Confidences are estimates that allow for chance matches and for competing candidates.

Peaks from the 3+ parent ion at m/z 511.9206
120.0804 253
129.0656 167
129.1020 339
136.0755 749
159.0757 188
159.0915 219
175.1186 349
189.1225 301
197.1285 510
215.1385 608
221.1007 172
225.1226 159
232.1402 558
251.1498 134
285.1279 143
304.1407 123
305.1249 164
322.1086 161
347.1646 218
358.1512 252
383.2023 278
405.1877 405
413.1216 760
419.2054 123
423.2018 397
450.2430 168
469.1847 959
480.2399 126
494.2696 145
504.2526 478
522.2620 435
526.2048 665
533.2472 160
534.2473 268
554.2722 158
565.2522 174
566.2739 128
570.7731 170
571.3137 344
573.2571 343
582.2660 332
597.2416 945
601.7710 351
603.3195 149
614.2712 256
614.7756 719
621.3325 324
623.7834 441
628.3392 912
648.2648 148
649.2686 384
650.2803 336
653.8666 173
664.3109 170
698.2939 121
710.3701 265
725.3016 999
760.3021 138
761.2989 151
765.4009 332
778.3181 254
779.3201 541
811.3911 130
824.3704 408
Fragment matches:
y_2	189.1225
y_7	710.3701
b_3	413.1216
b_4	526.2048
b_5	597.2416
b_6	725.3016
b_7	824.3704
b_10^2	573.2571
b_11^2	623.7834
y_12-NH3^2	621.3325
b_11-H2O^2	614.7756
b_12-H2O^2	664.3109
internal HLAQ	450.2430
internal PSHTV	522.2620
Peptide matches:
- DC[+57.0215]HLAQVPSHTVVA	high, 99%
Mods: carbamidomethylation on C2
Elemental formula: C65H104N20O21S
Precursor mass error: -0.4 ppm
Share of listed intensity explained: 32%
Bonds covered: 8 of 13
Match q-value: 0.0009
Protein match: Serotransferrin (TF, P02787)
Measured neutral mass: 1532.740 Da
Cleavage: one end was not made by the enzyme
Order not shown by the fragments: D1-H3, P8-H10, V13-A14

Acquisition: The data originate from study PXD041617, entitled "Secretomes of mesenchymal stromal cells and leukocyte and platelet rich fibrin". Taxonomy: Homo sapiens. The digesting enzyme was trypsin. MS/MS on LTQ Orbitrap Elite, fragmentation by HCD.